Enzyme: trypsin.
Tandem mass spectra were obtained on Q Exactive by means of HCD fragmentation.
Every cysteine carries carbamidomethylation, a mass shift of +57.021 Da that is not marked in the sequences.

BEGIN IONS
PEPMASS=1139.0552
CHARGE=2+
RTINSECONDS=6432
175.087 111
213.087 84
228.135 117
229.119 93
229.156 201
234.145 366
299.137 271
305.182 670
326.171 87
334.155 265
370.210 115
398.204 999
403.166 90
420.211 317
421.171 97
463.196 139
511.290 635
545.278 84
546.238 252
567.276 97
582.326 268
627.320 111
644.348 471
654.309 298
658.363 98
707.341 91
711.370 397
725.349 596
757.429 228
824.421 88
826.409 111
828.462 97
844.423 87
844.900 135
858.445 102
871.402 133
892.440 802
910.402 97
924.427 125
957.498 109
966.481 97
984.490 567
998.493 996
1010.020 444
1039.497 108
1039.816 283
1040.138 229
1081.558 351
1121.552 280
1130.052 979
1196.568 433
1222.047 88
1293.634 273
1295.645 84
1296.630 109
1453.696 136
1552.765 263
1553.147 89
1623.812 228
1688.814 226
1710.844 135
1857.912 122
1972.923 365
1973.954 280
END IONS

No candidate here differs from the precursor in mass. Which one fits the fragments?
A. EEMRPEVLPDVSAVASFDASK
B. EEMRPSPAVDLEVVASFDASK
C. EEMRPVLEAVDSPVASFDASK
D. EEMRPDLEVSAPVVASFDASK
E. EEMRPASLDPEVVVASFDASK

Candidate A.

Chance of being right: 90%
Peak annotations: {"213.09": "int. PD", "229.12": "int. EV", "234.15": "y2", "305.18": "y3", "326.17": "int. PEV", "420.21": "y4", "421.17": "int. ASFD", "546.24": "b4", "567.28": "y5", "654.31": "y6", "707.34": "y7-18", "725.35": "y7", "824.42": "y8", "871.40": "b7", "966.48": "b8-18", "984.49": "b8", "1010.02": "y19(2+)", "1081.56": "y11", "1130.05": "precursor-18(2+)", "1196.57": "b10", "1293.63": "y13", "1295.65": "b11", "1453.70": "b13", "1552.77": "b14", "1623.81": "b15", "1710.84": "b16", "1857.91": "b17", "1972.92": "b18"}